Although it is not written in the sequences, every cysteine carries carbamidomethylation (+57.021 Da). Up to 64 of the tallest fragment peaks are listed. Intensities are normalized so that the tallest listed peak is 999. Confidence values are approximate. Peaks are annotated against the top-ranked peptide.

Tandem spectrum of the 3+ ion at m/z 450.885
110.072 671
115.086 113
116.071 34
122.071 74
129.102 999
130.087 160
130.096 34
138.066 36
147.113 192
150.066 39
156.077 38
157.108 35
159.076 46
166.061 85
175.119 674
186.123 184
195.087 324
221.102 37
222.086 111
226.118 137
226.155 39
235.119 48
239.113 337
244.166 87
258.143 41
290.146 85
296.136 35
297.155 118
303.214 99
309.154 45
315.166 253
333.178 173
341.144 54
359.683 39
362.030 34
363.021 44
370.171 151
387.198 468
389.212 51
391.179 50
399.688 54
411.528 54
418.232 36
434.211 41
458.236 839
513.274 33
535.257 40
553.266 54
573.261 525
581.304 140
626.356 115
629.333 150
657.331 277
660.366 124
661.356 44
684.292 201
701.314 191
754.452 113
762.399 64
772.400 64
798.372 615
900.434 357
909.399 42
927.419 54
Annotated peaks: y_4 = 458.24; y_1 = 175.12; Imm-H = 110.07; y_7 = 798.37; y_5 = 573.26; y_3 = 387.20; b_2 = 239.11; int. HG = 195.09; int. GKE = 315.17; y_6-NH3 = 684.29; y_6 = 701.31; int. GK = 186.12; y_3-NH3 = 370.17; int. PQ = 226.12; int. GKE-H2O = 297.16; y_2 = 290.15; y_7^2+ = 399.69; y_8 = 927.42; int. PQD = 341.14; b_5 = 553.27; y_7-NH3^2+ = 391.18; y_8-H2O = 909.40; int. KE = 258.14; b_5-H2O = 535.26; b_2-H2O = 221.10; y_1-H2O = 157.11; b_3 = 296.14
Match: THGKEPQDAPDR (confidence 99%)
Modified residues: none
Calculated mass: 1349.6324 Da
Intensity explained: 60%
Bond coverage: 10 of 11
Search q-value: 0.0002

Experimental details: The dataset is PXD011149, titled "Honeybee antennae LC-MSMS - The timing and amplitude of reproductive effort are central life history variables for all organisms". Biological source: Apis mellifera. Digestion: trypsin. Measurements were performed with Q Exactive as the instrument.